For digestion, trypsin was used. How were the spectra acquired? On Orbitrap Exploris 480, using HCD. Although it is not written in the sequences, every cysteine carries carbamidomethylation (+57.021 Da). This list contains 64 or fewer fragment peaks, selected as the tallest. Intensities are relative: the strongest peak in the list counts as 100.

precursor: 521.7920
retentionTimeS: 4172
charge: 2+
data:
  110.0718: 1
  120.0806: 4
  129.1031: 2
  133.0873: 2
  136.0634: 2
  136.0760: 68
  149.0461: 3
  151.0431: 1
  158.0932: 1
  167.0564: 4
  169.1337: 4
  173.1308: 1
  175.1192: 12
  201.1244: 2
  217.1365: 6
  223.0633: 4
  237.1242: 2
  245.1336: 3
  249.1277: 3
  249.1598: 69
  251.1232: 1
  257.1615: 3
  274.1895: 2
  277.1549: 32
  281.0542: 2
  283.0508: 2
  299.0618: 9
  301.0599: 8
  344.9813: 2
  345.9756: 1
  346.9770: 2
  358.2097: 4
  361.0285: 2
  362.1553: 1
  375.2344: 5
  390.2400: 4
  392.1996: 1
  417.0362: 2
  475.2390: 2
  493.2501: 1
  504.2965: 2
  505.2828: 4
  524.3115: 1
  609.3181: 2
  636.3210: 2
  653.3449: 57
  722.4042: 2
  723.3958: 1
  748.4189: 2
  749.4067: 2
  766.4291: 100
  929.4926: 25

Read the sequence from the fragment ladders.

Taking the precursor at m/z 521.7920 with its charge of 2+, we get a neutral mass of 1041.569 Da.

y-ion ladder, read starting at the C-terminus, from H2O plus a proton (19.018):
y1 175.1192: +156.1014 = R
y2 274.1895: +99.0703 = V
y3 375.2344: +101.0449 = T
y5 653.3449: +278.1105 = a gap that fits F + M (order open)
y6 766.4291: +113.0842 = L/I
y7 929.4926: +163.0635 = Y
Beyond the last y ion, up to the whole peptide (MH+): 113.08 = L/I

b series, N-terminal end first, starting from the mass of a proton (1.007):
b2 277.1549: +276.1476 = a gap that fits L/I + Y (order open)
b3 390.2400: +113.0851 = L/I

What the steps support is LYL{278.1105}TVR; they leave the rest open. Read L as L or I.

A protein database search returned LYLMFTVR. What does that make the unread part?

MF weighs 278.109, for the gap of 278.1105.
Total: 1041.568 Da calculated, 1041.569 Da from the precursor.

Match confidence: very high, 99%
Fragment assignments: 175.1192 -> y1 | 274.1895 -> y2 | 375.2344 -> y3 | 653.3449 -> y5 | 766.4291 -> y6 | 929.4926 -> y7 | 277.1549 -> b2 | 390.2400 -> b3 | 158.0932 -> y1-NH3 | 257.1615 -> y2-NH3 | 358.2097 -> y3-NH3 | 504.2965 -> y4-H2O | 505.2828 -> y4-NH3 | 636.3210 -> y5-NH3 | 748.4189 -> y6-H2O | 749.4067 -> y6-NH3 | 249.1598 -> a2 | 201.1244 -> int. TV | 217.1365 -> int. LM-CO | 245.1336 -> int. LM | 392.1996 -> int. LMF | 493.2501 -> int. LMFT | 120.0806 -> imm(F) | 136.0760 -> imm(Y)